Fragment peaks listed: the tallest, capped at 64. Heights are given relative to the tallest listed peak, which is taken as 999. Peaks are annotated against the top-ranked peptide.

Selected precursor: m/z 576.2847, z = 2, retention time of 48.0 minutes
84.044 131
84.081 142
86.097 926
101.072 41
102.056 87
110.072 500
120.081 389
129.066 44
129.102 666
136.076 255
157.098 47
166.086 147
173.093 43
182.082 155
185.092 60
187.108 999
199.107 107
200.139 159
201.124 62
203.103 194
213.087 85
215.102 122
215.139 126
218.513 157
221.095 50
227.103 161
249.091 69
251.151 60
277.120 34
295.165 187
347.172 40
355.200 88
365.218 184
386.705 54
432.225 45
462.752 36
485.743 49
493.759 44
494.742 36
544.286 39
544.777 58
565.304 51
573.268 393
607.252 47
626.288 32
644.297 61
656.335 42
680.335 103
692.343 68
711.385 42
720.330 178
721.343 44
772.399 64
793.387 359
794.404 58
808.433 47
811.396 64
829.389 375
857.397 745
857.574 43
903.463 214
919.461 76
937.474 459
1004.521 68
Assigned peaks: immonium L/I = 86.097, b7 = 857.397, immonium H = 110.072, immonium Y = 136.076, y7 = 903.463, y2 = 295.165, b6 = 720.330, y1 = 182.082, b2 = 249.091, a6 = 692.343, y8 = 1004.521, b2-CH4SO = 185.092, a2 = 221.095, b8++ = 485.743, b5 = 607.252, y3 = 432.225, y8-H2O++ = 493.759, b6-CH4SO = 656.335
Call: M[+15.9949]TSDRIHLY
Assignment confidence: probable
Also possible: nothing close
Chemical formula: C49H78N14O16S
Theoretical neutral mass: 1150.5441 Da
Precursor error: +9.3 ppm
Backbone bonds with an ion: 6 of 8
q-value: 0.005
Precursor neutral mass: 1150.555 Da
Order not shown by the fragments: S3-R5

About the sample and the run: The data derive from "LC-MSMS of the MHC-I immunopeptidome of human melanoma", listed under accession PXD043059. The analysed material came from Homo sapiens. The peptides under study were measured in the absence of a protease digestion step. The measurements were made on orbitrap.